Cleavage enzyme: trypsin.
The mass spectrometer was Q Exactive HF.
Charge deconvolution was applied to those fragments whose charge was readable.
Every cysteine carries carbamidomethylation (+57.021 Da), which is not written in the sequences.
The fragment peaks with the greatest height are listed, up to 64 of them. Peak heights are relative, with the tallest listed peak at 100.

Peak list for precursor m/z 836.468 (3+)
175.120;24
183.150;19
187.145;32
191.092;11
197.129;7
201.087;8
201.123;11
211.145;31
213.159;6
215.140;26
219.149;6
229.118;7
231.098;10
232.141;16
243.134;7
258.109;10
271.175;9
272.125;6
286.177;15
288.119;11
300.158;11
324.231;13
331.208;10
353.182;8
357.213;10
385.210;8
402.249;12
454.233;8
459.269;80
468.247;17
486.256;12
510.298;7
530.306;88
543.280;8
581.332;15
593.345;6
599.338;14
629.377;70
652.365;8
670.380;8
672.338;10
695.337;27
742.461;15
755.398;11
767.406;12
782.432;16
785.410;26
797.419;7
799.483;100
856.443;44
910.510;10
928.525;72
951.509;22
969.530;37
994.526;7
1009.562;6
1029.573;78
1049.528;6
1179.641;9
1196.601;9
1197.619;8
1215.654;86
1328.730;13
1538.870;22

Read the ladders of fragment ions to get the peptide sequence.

The neutral mass is 2506.382 Da for the 3+ precursor at m/z 836.468.

The y-ion series, read from the C-terminus, with a start of 19.018 (water plus a proton):
y1 175.120: +156.102 = R
y2 232.141: +57.021 = G
y3 331.208: +99.067 = V
y4 402.249: +71.041 = A
y5 459.269: +57.020 = G
y6 530.306: +71.037 = A
y7 629.377: +99.071 = V
y8 742.461: +113.084 = L/I
y9 799.483: +57.022 = G
y10 928.525: +129.042 = E
y11 1029.573: +101.048 = T
y12 1215.654: +186.081 = W
y13 1328.730: +113.076 = L/I
y15 1538.870: +210.140 = a gap that could be L/I + P
MH+ minus the last y ion: 968.52 = an unresolved gap

b ladder from the N-terminus, baseline proton = 1.007:
b2 215.140: +214.133 = a gap that could be L/I + T
b3 286.177: +71.037 = A
b4 357.213: +71.036 = A
b5 486.256: +129.043 = E
b6 599.338: +113.082 = L/I
b7 670.380: +71.042 = A
b8 785.410: +115.030 = D
b9 856.443: +71.033 = A
b10 969.530: +113.087 = L/I

These steps get as far as <214.133>AAELADAL<210.140>LWTEGLVAGAVGR, leaving the gaps open. L stands for leucine or isoleucine, which have the same mass.

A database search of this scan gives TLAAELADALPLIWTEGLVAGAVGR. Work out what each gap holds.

214.133 Da is TL, whose residues add up to 214.132.
210.140 Da is PL, whose residues add up to 210.137.
The peptide's calculated mass is 2506.380 Da.

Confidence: high
Assignments: {"175.120": "y1", "183.150": "LP-CO internal", "187.145": "a2", "197.129": "b2-H2O", "201.087": "AE internal", "211.145": "LP internal", "213.159": "LV internal", "215.140": "b2", "231.098": "TE internal", "232.141": "y2", "243.134": "EL internal", "258.109": "ADA internal", "272.125": "AAE internal", "286.177": "b3", "288.119": "TEG internal", "300.158": "LAD internal", "324.231": "LPL internal", "331.208": "y3", "357.213": "b4", "385.210": "LAAE internal", "402.249": "y4", "459.269": "y5", "468.247": "b5-H2O", "486.256": "b5", "530.306": "y6", "581.332": "b6-H2O", "599.338": "b6", "629.377": "y7", "652.365": "b7-H2O", "670.380": "b7", "742.461": "y8", "785.410": "b8", "799.483": "y9", "856.443": "b9", "910.510": "y10-H2O", "928.525": "y10", "951.509": "b10-H2O", "969.530": "b10", "1029.573": "y11", "1215.654": "y12", "1328.730": "y13", "1538.870": "y15"}